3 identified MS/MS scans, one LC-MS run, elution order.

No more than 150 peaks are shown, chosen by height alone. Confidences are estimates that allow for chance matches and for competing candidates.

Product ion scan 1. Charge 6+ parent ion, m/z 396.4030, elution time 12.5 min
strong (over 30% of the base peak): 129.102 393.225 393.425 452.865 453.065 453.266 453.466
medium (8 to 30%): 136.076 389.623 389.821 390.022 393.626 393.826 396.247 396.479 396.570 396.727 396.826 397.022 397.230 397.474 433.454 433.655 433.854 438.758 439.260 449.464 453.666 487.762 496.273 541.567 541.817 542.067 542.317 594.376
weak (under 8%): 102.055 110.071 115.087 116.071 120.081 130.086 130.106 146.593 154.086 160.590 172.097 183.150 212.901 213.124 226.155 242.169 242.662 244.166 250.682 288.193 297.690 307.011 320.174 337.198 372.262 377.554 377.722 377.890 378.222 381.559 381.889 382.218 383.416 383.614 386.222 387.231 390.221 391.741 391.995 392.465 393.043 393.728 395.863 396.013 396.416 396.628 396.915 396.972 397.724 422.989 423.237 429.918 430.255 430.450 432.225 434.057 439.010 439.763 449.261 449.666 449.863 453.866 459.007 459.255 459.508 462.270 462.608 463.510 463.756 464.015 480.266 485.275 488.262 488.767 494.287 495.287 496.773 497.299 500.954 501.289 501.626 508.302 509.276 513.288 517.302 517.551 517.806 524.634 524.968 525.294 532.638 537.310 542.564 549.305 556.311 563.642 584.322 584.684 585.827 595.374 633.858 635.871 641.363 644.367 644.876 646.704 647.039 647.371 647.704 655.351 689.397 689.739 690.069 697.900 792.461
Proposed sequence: IPPKGETKKKFKDPNAPKRPP, probable, 90%
Modifications: none | Mass error: +2.1 ppm | Share of listed intensity explained: 13% | Cleavages seen: 12 of 20 | Precursor neutral mass: 2372.374 Da | Order not fixed by the main ion series: G5-E6, T7-K8, F11-K12, P14-A16, P17-R19
Annotated peaks: Imm-E at 102.055 | y1 at 116.071 | Imm-F at 120.081 | a2 at 183.150 | y2 at 213.124 | y5++ at 297.690 | y20^6 at 377.554 | y20^6 13C at 377.722 | y20^6 13C2 at 377.890 | y8++ at 438.758 | y8++ 13C at 439.260 | y8++ 13C2 at 439.763 | y9-NH3++ at 487.762 | y9-NH3++ 13C at 488.262 | y9-NH3++ 13C2 at 488.767 | y9++ at 496.273 | y9++ 13C at 496.773 | y13+++ at 508.302 | y15+++ at 584.684 | y5 at 594.376 | y5 13C at 595.374 | y11++ at 633.858 | y17+++ at 646.704 | y17+++ 13C at 647.039 | y17+++ 13C2 at 647.371 | y17+++ 13C3 at 647.704 | y18+++ at 689.397 | y12++ at 697.900

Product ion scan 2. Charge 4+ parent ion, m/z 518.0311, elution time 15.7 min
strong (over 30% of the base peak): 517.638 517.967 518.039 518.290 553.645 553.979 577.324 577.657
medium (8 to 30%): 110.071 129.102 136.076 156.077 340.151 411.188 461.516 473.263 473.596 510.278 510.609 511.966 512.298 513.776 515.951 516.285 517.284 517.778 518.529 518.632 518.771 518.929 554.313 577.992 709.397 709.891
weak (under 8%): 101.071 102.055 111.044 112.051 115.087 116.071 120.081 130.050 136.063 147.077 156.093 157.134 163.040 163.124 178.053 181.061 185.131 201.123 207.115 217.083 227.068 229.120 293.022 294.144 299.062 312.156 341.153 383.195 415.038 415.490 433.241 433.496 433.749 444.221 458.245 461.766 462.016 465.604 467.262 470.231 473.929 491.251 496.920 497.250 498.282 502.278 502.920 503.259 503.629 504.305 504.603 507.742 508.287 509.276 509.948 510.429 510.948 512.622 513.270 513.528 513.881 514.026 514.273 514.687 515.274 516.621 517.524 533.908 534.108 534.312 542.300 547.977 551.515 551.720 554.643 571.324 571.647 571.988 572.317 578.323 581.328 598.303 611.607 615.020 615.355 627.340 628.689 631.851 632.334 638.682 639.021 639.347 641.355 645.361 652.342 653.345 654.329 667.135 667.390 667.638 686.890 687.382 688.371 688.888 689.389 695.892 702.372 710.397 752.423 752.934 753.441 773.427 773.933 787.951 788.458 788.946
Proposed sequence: [Gln->pyro-Glu]-QDLALQGAKERAHQQKKH, probable, 90%
Modifications: cyclisation to pyroglutamate on the N-terminus | Mass error: +1.3 ppm | Share of listed intensity explained: 35% | Cleavages seen: 7 of 17 | Protein: Chromogranin-A (CHGA, P10645) | Precursor neutral mass: 2068.095 Da | Order not fixed by the main ion series: Q1-D2, G7-A8, K9-K17
Annotated peaks: Imm-Q at 101.071 | Imm-E at 102.055 | Imm-H at 110.071 | y1 at 156.077 | b2 at 227.068 | a3 at 312.156 | b3 at 340.151 | b3 13C at 341.153 | a4 at 383.195 | b4 at 411.188 | y16++++ at 461.516 | y16++++ 13C at 461.766 | y16++++ 13C2 at 462.016 | y12+++ at 473.263 | y12+++ 13C at 473.596 | y12+++ 13C2 at 473.929 | y8-NH3++ at 508.287 | p-H2O++++ at 513.528 | p-NH3++++ at 513.776 | p-NH3++++ 13C at 514.026 | y13+++ at 515.951 | y13+++ 13C at 516.285 | y13+++ 13C2 at 516.621 | y14+++ at 553.645 | y14+++ 13C at 553.979 | y14+++ 13C2 at 554.313 | y14+++ 13C3 at 554.643 | y15+++ at 577.324 | y15+++ 13C at 577.657 | y15+++ 13C2 at 577.992 | y15+++ 13C3 at 578.323 | y16+++ at 615.020 | y16+++ 13C at 615.355 | b17+++ at 638.682 | b17+++ 13C at 639.021 | y10++ at 645.361 | y12++ at 709.397 | y13++ at 773.427 | y13++ 13C at 773.933

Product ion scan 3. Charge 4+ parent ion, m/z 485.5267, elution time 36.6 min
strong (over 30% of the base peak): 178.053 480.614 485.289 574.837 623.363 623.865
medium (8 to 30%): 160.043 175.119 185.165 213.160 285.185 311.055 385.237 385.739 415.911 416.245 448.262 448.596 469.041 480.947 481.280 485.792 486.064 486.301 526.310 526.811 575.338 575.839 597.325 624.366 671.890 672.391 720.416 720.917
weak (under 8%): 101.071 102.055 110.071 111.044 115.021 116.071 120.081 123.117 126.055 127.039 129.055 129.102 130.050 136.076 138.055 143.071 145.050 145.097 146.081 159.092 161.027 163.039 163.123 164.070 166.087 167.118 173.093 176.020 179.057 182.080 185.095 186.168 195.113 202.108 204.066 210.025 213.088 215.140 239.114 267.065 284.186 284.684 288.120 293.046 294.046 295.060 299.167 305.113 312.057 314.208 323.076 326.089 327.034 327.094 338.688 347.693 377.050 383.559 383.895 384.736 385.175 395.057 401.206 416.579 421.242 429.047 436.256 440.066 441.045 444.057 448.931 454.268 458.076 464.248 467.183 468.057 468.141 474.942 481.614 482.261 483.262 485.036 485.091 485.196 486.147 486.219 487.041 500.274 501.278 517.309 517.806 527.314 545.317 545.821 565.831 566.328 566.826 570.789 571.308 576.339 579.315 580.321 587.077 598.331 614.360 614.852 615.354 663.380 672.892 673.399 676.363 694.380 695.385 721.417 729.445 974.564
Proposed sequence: VLTADPPPPPLPAERGRR, confident, 99%
Modifications: none | Mass error: -1.2 ppm | Share of listed intensity explained: 52% | Cleavages seen: 9 of 17 | Protein: Beta-1,3-N-acetylglucosaminyltransferase lunatic fringe (LFNG, Q8NES3) | Precursor neutral mass: 1938.078 Da | Order not fixed by the main ion series: V1-L2, A4-D5, P10-L11, P12-R17
Annotated peaks: Imm-E at 102.055 | int TA-CO at 145.097 | int PP-CO at 167.118 | int TA at 173.093 | y1 at 175.119 | a2 at 185.165 | a2 13C at 186.168 | int PP at 195.113 | int DP at 213.088 | b2 at 213.160 | int LT at 215.140 | int TAD at 288.120 | b3 at 314.208 | y10+++ at 383.559 | y10+++ 13C at 383.895 | int TADP at 385.175 | int LTAD at 401.206 | y11+++ at 415.911 | y11+++ 13C at 416.245 | y11+++ 13C2 at 416.579 | y7++ at 421.242 | y12+++ at 448.262 | y12+++ 13C at 448.596 | y12+++ 13C2 at 448.931 | y13+++ at 480.614 | y13+++ 13C at 480.947 | y13+++ 13C2 at 481.280 | y13+++ 13C3 at 481.614 | b5-H2O at 482.261 | b5-H2O 13C at 483.262 | b5 at 500.274 | b5 13C at 501.278 | y9-H2O++ at 517.309 | y9++ at 526.310 | y9++ 13C at 526.811 | y9++ 13C2 at 527.314 | y10-H2O++ at 565.831 | y10-NH3++ at 566.328 | y10-NH3++ 13C at 566.826 | y10++ at 574.837 | y10++ 13C at 575.338 | y10++ 13C2 at 575.839 | y10++ 13C3 at 576.339 | b6-H2O at 579.315 | b6-H2O 13C at 580.321 | b6 at 597.325 | b6 13C at 598.331 | y11-H2O++ at 614.360 | y11-NH3++ at 614.852 | y11-NH3++ 13C at 615.354 | y11++ at 623.363 | y11++ 13C at 623.865 | y11++ 13C2 at 624.366 | y12-NH3++ at 663.380 | y12++ at 671.890 | y12++ 13C at 672.391 | y12++ 13C2 at 672.892 | y12++ 13C3 at 673.399 | b7-H2O at 676.363 | b7 at 694.380 | b7 13C at 695.385 | y13++ at 720.416 | y13++ 13C at 720.917 | y13++ 13C2 at 721.417

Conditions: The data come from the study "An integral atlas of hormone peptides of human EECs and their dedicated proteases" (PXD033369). Sample: Homo sapiens. Human ileum-derived organoids with doxycycline-inducible NEUROG3 were differentiated into enteroendocrine cells to study prohormone processing. CRISPR-Cas9 knockouts of hormone-processing proteases (PCSK1, PCSK2, PCSK1/PCSK2, CPE, CPB1 and others) were compared with parental and wild-type sibling clones by peptidomics of intracellular lysates and stimulated secretomes, in technical triplicates. Lysates: urea lysis, methanol/chloroform peptide extraction; supernatants acidified. Reduction/alkylation, Oasis HLB SPE. Nano-LC C18 (Poroshell 50 cm), 95 min gradient, Orbitrap Exploris 480 DDA, stepped HCD. Sample conditions: genotype: CPE knockout. The analysis was done without digesting the sample with a protease. Instrument of acquisition: Orbitrap Exploris 480.